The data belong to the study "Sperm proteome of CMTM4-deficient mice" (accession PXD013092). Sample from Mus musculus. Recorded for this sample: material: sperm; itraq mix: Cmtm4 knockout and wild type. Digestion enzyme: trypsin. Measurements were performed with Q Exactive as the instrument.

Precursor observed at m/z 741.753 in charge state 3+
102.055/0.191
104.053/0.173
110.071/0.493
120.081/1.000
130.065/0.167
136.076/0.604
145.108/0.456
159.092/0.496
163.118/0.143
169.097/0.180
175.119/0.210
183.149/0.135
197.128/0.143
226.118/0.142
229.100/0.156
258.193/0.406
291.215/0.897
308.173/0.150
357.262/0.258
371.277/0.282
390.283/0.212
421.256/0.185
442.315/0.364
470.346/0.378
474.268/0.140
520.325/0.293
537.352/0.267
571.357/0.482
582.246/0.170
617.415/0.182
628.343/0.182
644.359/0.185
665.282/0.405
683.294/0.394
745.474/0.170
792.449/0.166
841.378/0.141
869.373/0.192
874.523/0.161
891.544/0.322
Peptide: (itraq4)-VLIFQEESEIPASVFVK(itraq4), 99%
Share of listed intensity explained: 41% | Cleavages seen: 9 of 16 | Protein: Caveolae-associated protein 2 (Cavin2, Q63918) | Taxon: Mus musculus | Precursor neutral mass: 2222.237 Da | Residues whose order the peaks leave open: V1-L2, E7-I10, P11-V14
Annotated peaks:
102.055/0.191 immonium E
104.053/0.173 none
110.071/0.493 none
120.081/1.000 immonium F
130.065/0.167 none
136.076/0.604 none
145.108/0.456 whole tag
159.092/0.496 none
163.118/0.143 none
169.097/0.180 none
175.119/0.210 none
183.149/0.135 none
197.128/0.143 none
226.118/0.142 none
229.100/0.156 none
258.193/0.406 none
291.215/0.897 y1+
308.173/0.150 none
357.262/0.258 b2+
371.277/0.282 none
390.283/0.212 y2+
421.256/0.185 none
442.315/0.364 none
470.346/0.378 b3+
474.268/0.140 none
520.325/0.293 y3-NH3+
537.352/0.267 y3+
571.357/0.482 none
582.246/0.170 none
617.415/0.182 b4+
628.343/0.182 none
644.359/0.185 none
665.282/0.405 none
683.294/0.394 none
745.474/0.170 b5+
792.449/0.166 none
841.378/0.141 none
869.373/0.192 none
874.523/0.161 b6+
891.544/0.322 y7+